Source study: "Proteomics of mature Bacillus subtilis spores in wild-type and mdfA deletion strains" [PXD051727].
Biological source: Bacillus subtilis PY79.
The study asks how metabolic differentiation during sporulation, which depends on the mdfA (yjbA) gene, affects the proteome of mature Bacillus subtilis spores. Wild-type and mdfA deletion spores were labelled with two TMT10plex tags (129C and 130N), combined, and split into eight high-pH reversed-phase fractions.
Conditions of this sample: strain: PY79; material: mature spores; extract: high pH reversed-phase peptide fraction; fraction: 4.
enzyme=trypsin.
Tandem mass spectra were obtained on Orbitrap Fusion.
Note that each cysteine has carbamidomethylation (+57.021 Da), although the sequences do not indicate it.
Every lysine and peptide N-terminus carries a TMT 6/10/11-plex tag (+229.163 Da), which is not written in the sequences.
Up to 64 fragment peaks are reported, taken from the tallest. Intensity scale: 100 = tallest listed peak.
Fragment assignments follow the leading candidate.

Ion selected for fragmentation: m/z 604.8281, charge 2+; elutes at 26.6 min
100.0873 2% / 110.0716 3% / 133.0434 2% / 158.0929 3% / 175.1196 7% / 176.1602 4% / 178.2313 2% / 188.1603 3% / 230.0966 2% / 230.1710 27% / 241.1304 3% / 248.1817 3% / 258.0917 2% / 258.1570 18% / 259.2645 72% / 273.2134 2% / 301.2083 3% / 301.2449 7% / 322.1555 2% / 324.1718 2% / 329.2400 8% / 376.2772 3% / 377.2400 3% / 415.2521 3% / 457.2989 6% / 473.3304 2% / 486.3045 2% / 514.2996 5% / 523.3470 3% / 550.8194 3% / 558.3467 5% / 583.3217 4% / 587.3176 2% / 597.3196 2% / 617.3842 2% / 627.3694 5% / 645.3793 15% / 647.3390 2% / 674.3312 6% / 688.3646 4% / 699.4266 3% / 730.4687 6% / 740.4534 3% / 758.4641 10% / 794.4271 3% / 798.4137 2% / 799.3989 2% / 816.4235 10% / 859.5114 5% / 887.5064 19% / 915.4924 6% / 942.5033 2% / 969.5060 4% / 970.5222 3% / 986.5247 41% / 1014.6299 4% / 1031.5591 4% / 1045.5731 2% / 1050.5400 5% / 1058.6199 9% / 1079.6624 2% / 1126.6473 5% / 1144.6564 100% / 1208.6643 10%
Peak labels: 175.12 y1, 322.16 y2, 329.24 b1, 457.30 b2, 558.35 b3, 645.38 b4, 758.46 b5, 887.51 b6, 158.09 y1-NH3, 258.16 y2-CH4SO, 587.32 y5-CH4SO, 688.36 y6-CH4SO, 816.42 y7-CH4SO, 627.37 b4-H2O, 740.45 b5-H2O, 301.24 a1, 617.38 a4, 730.47 a5, 859.51 a6, 230.17 intact tag
Peptide: VQTSIEM(ox)R [0.99]
Monoisotopic mass: 1207.6434 Da | Error: -1.4 ppm | Share of listed intensity explained: 32% | Backbone bonds with an ion: 7 of 7 | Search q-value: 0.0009 | From protein: Uridylate kinase (pyrH, O31749) | Residues: 101-108 | Species: Bacillus subtilis | Observed mass: 1207.642 Da | Order not shown by the fragments: none